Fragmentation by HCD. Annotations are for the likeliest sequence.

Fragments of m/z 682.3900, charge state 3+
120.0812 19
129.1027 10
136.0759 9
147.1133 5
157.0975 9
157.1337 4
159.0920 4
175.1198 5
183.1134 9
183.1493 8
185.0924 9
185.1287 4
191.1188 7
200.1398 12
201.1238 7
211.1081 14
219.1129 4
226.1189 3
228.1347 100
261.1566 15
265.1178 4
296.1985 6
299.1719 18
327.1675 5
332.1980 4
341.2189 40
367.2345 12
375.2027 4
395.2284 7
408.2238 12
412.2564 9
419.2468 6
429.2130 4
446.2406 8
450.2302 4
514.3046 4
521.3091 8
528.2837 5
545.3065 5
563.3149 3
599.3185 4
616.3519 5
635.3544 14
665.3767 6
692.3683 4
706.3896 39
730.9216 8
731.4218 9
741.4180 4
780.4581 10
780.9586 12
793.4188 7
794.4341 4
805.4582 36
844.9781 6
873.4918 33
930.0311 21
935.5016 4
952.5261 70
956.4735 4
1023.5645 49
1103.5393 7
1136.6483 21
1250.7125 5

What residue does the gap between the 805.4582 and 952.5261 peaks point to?
The distance between the peaks is 147.0679, which fits the residue mass of phenylalanine (F), 147.0684.

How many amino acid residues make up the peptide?
19 residues long.

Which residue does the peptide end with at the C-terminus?
Lysine, symbol K.

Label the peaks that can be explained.
147.11 y1
261.16 y2
408.22 y3
521.31 y4
635.35 y5
706.39 y6
805.46 y7
952.53 y8
1023.56 y9
1136.65 y10
129.10 y1-H2O
935.50 y8-NH3
299.17 internal-NLA
332.20 internal-LAF
341.22 internal-LNL
375.20 internal-NLF
412.26 internal-LNLA
446.24 internal-NLAF
120.08 F immonium

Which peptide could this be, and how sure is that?
1) VVSGNPKLNLAFVANLFNK (98%)

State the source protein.
Plastin-3 (PLS3, P13797), residues 358 to 376.

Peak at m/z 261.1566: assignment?
That's y2 at m/z 261.1566, in other words the last 2 residues (NK), charge 1+.

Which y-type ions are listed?
y1, y2, y3, y4, y5, y6, y7, y8, y9 and y10.

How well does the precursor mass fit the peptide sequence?
Theory gives m/z 682.3896; the error is then +0.6 ppm.